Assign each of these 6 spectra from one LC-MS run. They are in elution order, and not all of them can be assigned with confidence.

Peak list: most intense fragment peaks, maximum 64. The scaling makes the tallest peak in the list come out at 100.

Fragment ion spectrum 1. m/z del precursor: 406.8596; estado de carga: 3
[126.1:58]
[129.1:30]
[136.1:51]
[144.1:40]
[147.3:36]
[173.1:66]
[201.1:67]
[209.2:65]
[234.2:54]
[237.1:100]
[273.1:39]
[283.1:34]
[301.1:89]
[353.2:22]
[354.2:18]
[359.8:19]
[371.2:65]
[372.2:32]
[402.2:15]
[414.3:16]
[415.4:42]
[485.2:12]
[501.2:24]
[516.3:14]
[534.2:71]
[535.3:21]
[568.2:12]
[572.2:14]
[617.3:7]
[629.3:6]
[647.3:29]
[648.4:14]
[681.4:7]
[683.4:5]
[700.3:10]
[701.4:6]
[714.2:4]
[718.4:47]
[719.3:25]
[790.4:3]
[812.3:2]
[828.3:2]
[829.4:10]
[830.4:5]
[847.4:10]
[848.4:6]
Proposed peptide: [Acetyl]-EEAEALYHSK [moderate, 80%]
Peak identities:
[126.1:58] <none>
[129.1:30] <y1-H2O>
[136.1:51] <imm. Y>
[144.1:40] <a1>
[147.3:36] <y1>
[173.1:66] <none>
[201.1:67] <none>
[209.2:65] <none>
[234.2:54] <y2>
[237.1:100] <none>
[273.1:39] <a2>
[283.1:34] <b2-H2O or y7+++>
[301.1:89] <b2>
[353.2:22] <y3-H2O>
[354.2:18] <none>
[359.8:19] <y6++>
[371.2:65] <y3>
[372.2:32] <none>
[402.2:15] <none>
[414.3:16] <none>
[415.4:42] <none>
[485.2:12] <none>
[501.2:24] <b4>
[516.3:14] <y4-H2O>
[534.2:71] <y4>
[535.3:21] <y4 isotope>
[568.2:12] <none>
[572.2:14] <b5>
[617.3:7] <none>
[629.3:6] <y5-H2O>
[647.3:29] <y5>
[648.4:14] <y5 isotope>
[681.4:7] <none>
[683.4:5] <none>
[700.3:10] <y6-H2O>
[701.4:6] <none>
[714.2:4] <none>
[718.4:47] <y6>
[719.3:25] <y6 isotope>
[790.4:3] <none>
[812.3:2] <none>
[828.3:2] <none>
[829.4:10] <y7-H2O>
[830.4:5] <none>
[847.4:10] <y7>
[848.4:6] <b7>

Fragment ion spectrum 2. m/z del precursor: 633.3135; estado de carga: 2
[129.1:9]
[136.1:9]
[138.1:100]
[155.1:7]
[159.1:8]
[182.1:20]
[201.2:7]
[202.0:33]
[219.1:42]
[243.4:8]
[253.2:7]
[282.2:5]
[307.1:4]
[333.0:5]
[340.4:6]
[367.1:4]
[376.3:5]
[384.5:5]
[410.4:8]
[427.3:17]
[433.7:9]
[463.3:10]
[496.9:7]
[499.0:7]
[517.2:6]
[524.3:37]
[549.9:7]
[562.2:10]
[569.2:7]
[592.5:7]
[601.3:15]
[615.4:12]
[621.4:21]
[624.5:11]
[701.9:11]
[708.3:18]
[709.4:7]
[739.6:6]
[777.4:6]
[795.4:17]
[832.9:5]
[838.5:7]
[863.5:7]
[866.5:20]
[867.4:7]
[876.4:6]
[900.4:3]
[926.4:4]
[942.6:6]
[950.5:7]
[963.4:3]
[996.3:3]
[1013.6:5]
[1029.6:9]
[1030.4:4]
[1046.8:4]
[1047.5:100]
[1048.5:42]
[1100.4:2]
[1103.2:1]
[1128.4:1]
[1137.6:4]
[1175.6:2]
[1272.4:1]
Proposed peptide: AM[Oxidation]PSNKPLASAY [very strong, 99%]
Chemical formula: C55H88N14O18S
Mass error: +0.2 ppm
Matched intensity: 43%
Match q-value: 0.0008
From protein: Vitellogenin 2 (vtg2, Q1MTC4)
Specificity: one end was not made by the enzyme
Peak identities:
[129.1:9] <none>
[136.1:9] <imm. Y>
[138.1:100] <none>
[155.1:7] <none>
[159.1:8] <none>
[182.1:20] <y1>
[201.2:7] <b2-H2O>
[202.0:33] <none>
[219.1:42] <b2>
[243.4:8] <none>
[253.2:7] <y2>
[282.2:5] <none>
[307.1:4] <none>
[333.0:5] <none>
[340.4:6] <none>
[367.1:4] <none>
[376.3:5] <none>
[384.5:5] <none>
[410.4:8] <none>
[427.3:17] <none>
[433.7:9] <none>
[463.3:10] <none>
[496.9:7] <none>
[499.0:7] <none>
[517.2:6] <b5>
[524.3:37] <y5>
[549.9:7] <none>
[562.2:10] <none>
[569.2:7] <none>
[592.5:7] <none>
[601.3:15] <none>
[615.4:12] <none>
[621.4:21] <y6>
[624.5:11] <precursor-H2O++>
[701.9:11] <none>
[708.3:18] <none>
[709.4:7] <none>
[739.6:6] <none>
[777.4:6] <none>
[795.4:17] <none>
[832.9:5] <none>
[838.5:7] <b8-NH3>
[863.5:7] <y8>
[866.5:20] <none>
[867.4:7] <none>
[876.4:6] <none>
[900.4:3] <none>
[926.4:4] <b9>
[942.6:6] <none>
[950.5:7] <y9>
[963.4:3] <none>
[996.3:3] <none>
[1013.6:5] <b10>
[1029.6:9] <y10-H2O>
[1030.4:4] <y10-H2O isotope>
[1046.8:4] <none>
[1047.5:100] <y10>
[1048.5:42] <y10 isotope>
[1100.4:2] <none>
[1103.2:1] <none>
[1128.4:1] <none>
[1137.6:4] <none>
[1175.6:2] <none>
[1272.4:1] <none>

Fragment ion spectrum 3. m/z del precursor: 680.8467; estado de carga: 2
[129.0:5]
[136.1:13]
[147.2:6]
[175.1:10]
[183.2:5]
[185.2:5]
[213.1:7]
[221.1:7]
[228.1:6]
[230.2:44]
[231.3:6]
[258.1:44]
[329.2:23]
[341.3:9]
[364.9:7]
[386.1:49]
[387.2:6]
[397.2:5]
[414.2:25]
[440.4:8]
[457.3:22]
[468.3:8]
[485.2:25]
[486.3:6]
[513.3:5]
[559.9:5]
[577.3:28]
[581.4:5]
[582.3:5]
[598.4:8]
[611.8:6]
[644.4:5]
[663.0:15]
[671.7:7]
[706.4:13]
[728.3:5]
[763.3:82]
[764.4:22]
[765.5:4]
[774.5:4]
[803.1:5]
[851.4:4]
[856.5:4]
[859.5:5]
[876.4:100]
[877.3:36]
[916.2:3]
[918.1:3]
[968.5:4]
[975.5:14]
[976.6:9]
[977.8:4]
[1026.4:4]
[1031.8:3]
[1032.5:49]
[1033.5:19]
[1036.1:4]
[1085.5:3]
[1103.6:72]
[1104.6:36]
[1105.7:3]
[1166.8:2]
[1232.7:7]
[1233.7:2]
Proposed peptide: [Carbamidomethyl]-AEAGVLGEYPAAR [moderate, 80%]
Peak identities:
[129.0:5] <b1>
[136.1:13] <imm. Y>
[147.2:6] <none>
[175.1:10] <y1>
[183.2:5] <none>
[185.2:5] <none>
[213.1:7] <none>
[221.1:7] <none>
[228.1:6] <y2-H2O>
[230.2:44] <a2>
[231.3:6] <none>
[258.1:44] <b2>
[329.2:23] <b3>
[341.3:9] <none>
[364.9:7] <none>
[386.1:49] <b4>
[387.2:6] <b4 isotope>
[397.2:5] <y4-NH3>
[414.2:25] <y4>
[440.4:8] <none>
[457.3:22] <a5>
[468.3:8] <none>
[485.2:25] <b5>
[486.3:6] <b5 isotope>
[513.3:5] <none>
[559.9:5] <none>
[577.3:28] <y5>
[581.4:5] <none>
[582.3:5] <none>
[598.4:8] <b6>
[611.8:6] <none>
[644.4:5] <none>
[663.0:15] <none>
[671.7:7] <none>
[706.4:13] <y6>
[728.3:5] <none>
[763.3:82] <y7>
[764.4:22] <y7 isotope>
[765.5:4] <none>
[774.5:4] <none>
[803.1:5] <none>
[851.4:4] <none>
[856.5:4] <none>
[859.5:5] <y8-NH3>
[876.4:100] <y8>
[877.3:36] <y8 isotope>
[916.2:3] <none>
[918.1:3] <none>
[968.5:4] <none>
[975.5:14] <y9>
[976.6:9] <y9 isotope>
[977.8:4] <none>
[1026.4:4] <b10-H2O>
[1031.8:3] <none>
[1032.5:49] <y10>
[1033.5:19] <y10 isotope>
[1036.1:4] <none>
[1085.5:3] <y11-H2O>
[1103.6:72] <y11>
[1104.6:36] <y11 isotope>
[1105.7:3] <none>
[1166.8:2] <none>
[1232.7:7] <y12>
[1233.7:2] <y12 isotope>

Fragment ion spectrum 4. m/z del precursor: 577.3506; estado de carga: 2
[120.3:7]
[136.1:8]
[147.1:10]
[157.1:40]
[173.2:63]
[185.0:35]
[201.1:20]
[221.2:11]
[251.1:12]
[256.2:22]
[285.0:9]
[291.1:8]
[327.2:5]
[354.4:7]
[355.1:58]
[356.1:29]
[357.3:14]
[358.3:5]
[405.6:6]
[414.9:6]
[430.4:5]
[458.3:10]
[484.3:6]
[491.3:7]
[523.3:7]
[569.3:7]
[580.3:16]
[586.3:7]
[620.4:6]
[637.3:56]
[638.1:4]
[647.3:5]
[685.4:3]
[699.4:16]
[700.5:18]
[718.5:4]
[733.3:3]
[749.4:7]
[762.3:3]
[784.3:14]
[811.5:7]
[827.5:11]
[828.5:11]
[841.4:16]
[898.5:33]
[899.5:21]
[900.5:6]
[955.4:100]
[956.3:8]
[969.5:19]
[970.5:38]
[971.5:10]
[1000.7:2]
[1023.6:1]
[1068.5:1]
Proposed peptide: ALAAQLQTPIK [very strong, 99%]
Chemical formula: C52H92N14O15
Mass error: -0.0 ppm
Matched intensity: 29%
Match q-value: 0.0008
From protein: Vitellogenin 2 (vtg2, Q1MTC4)
Specificity: one end was not made by the enzyme
Peak identities:
[120.3:7] <none>
[136.1:8] <none>
[147.1:10] <y1>
[157.1:40] <a2>
[173.2:63] <none>
[185.0:35] <b2>
[201.1:20] <none>
[221.2:11] <none>
[251.1:12] <none>
[256.2:22] <b3>
[285.0:9] <none>
[291.1:8] <none>
[327.2:5] <b4>
[354.4:7] <none>
[355.1:58] <none>
[356.1:29] <none>
[357.3:14] <y3>
[358.3:5] <none>
[405.6:6] <none>
[414.9:6] <none>
[430.4:5] <none>
[458.3:10] <y4>
[484.3:6] <none>
[491.3:7] <none>
[523.3:7] <none>
[569.3:7] <y5-NH3>
[580.3:16] <none>
[586.3:7] <y5>
[620.4:6] <none>
[637.3:56] <none>
[638.1:4] <none>
[647.3:5] <none>
[685.4:3] <none>
[699.4:16] <y6>
[700.5:18] <none>
[718.5:4] <none>
[733.3:3] <none>
[749.4:7] <none>
[762.3:3] <none>
[784.3:14] <none>
[811.5:7] <none>
[827.5:11] <y7>
[828.5:11] <none>
[841.4:16] <none>
[898.5:33] <y8>
[899.5:21] <y8 isotope>
[900.5:6] <none>
[955.4:100] <none>
[956.3:8] <none>
[969.5:19] <y9>
[970.5:38] <none>
[971.5:10] <none>
[1000.7:2] <none>
[1023.6:1] <none>
[1068.5:1] <none>

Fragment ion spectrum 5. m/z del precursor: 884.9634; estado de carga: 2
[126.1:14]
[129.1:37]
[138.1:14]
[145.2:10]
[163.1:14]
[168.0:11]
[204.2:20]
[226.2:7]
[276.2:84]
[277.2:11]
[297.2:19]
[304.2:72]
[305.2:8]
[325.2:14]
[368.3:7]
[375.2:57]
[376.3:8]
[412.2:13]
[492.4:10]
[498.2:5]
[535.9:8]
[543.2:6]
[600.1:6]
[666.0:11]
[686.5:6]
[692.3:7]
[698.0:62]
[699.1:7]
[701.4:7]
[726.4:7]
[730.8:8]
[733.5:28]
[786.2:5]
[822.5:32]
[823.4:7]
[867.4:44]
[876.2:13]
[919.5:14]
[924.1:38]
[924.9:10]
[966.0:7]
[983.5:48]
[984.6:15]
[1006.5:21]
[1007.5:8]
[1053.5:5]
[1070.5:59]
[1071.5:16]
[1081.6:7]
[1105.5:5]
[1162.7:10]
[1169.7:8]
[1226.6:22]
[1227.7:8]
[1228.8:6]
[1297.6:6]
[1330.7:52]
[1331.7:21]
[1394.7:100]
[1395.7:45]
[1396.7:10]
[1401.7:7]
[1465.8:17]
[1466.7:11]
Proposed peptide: [Carbamidomethyl]-VFAPAGVSPTVM[Oxidation]NLHR [weak, 60%]
Peak identities:
[126.1:14] <none>
[129.1:37] <a1>
[138.1:14] <none>
[145.2:10] <none>
[163.1:14] <none>
[168.0:11] <none>
[204.2:20] <none>
[226.2:7] <none>
[276.2:84] <a2>
[277.2:11] <none>
[297.2:19] <none>
[304.2:72] <b2>
[305.2:8] <none>
[325.2:14] <none>
[368.3:7] <none>
[375.2:57] <b3>
[376.3:8] <b3 isotope>
[412.2:13] <none>
[492.4:10] <y8++>
[498.2:5] <none>
[535.9:8] <y9++>
[543.2:6] <b5>
[600.1:6] <none>
[666.0:11] <none>
[686.5:6] <y5>
[692.3:7] <none>
[698.0:62] <y13++>
[699.1:7] <none>
[701.4:7] <none>
[726.4:7] <none>
[730.8:8] <none>
[733.5:28] <y14++>
[786.2:5] <none>
[822.5:32] <none>
[823.4:7] <none>
[867.4:44] <none>
[876.2:13] <precursor-H2O++>
[919.5:14] <none>
[924.1:38] <none>
[924.9:10] <none>
[966.0:7] <none>
[983.5:48] <y8>
[984.6:15] <none>
[1006.5:21] <none>
[1007.5:8] <none>
[1053.5:5] <y9-NH3>
[1070.5:59] <y9>
[1071.5:16] <y9 isotope>
[1081.6:7] <none>
[1105.5:5] <none>
[1162.7:10] <none>
[1169.7:8] <y10>
[1226.6:22] <y11>
[1227.7:8] <y11 isotope>
[1228.8:6] <none>
[1297.6:6] <y12>
[1330.7:52] <none>
[1331.7:21] <none>
[1394.7:100] <y13>
[1395.7:45] <y13 isotope>
[1396.7:10] <none>
[1401.7:7] <none>
[1465.8:17] <y14>
[1466.7:11] <y14 isotope>

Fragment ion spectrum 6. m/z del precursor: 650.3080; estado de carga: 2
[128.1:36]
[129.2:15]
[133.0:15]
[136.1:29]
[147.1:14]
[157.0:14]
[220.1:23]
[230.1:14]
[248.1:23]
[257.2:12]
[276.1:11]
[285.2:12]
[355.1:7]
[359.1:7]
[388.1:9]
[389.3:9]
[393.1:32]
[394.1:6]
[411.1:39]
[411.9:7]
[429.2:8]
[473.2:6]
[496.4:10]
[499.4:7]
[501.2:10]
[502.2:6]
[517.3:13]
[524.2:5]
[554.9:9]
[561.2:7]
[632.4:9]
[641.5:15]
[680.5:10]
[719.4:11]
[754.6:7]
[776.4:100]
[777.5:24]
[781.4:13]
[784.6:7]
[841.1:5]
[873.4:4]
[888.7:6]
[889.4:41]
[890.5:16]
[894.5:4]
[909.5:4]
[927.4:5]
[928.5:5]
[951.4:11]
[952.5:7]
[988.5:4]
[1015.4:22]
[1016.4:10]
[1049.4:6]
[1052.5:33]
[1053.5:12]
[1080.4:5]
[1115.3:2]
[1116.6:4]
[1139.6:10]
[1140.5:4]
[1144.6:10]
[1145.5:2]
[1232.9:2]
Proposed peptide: C[Carbamidomethyl]SYIGGC[Carbamidomethyl]LLEK [very strong, 99%]
Chemical formula: C55H90N14O18S2
Mass error: +1.2 ppm
Matched intensity: 58%
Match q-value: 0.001
From protein: Sarcalumenin (srl, A0AUR2)
Specificity: one end was not made by the enzyme
Peak identities:
[128.1:36] <none>
[129.2:15] <none>
[133.0:15] <a1>
[136.1:29] <imm. Y>
[147.1:14] <y1>
[157.0:14] <none>
[220.1:23] <a2>
[230.1:14] <b2-H2O>
[248.1:23] <b2>
[257.2:12] <none>
[276.1:11] <y2>
[285.2:12] <none>
[355.1:7] <none>
[359.1:7] <none>
[388.1:9] <none>
[389.3:9] <y3>
[393.1:32] <b3-H2O>
[394.1:6] <none>
[411.1:39] <b3>
[411.9:7] <b3 isotope>
[429.2:8] <none>
[473.2:6] <none>
[496.4:10] <none>
[499.4:7] <none>
[501.2:10] <none>
[502.2:6] <none>
[517.3:13] <none>
[524.2:5] <b4>
[554.9:9] <none>
[561.2:7] <none>
[632.4:9] <none>
[641.5:15] <precursor-H2O++>
[680.5:10] <none>
[719.4:11] <y6>
[754.6:7] <none>
[776.4:100] <y7>
[777.5:24] <y7 isotope>
[781.4:13] <none>
[784.6:7] <none>
[841.1:5] <none>
[873.4:4] <none>
[888.7:6] <none>
[889.4:41] <y8>
[890.5:16] <y8 isotope>
[894.5:4] <none>
[909.5:4] <none>
[927.4:5] <none>
[928.5:5] <none>
[951.4:11] <none>
[952.5:7] <none>
[988.5:4] <none>
[1015.4:22] <none>
[1016.4:10] <none>
[1049.4:6] <none>
[1052.5:33] <y9>
[1053.5:12] <y9 isotope>
[1080.4:5] <none>
[1115.3:2] <none>
[1116.6:4] <none>
[1139.6:10] <y10>
[1140.5:4] <y10 isotope>
[1144.6:10] <none>
[1145.5:2] <none>
[1232.9:2] <none>

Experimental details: The specimen is from Danio rerio. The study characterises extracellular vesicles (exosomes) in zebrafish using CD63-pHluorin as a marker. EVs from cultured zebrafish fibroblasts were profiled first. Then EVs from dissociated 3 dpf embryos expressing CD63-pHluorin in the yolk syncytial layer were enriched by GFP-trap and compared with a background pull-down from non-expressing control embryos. Sample conditions: material: extracellular vesicles. The proteins underwent trypsin digestion. The fragmentation method was HCD, and the measurements were made on LTQ Orbitrap. The fragment scans are low resolution (about ±0.5 m/z).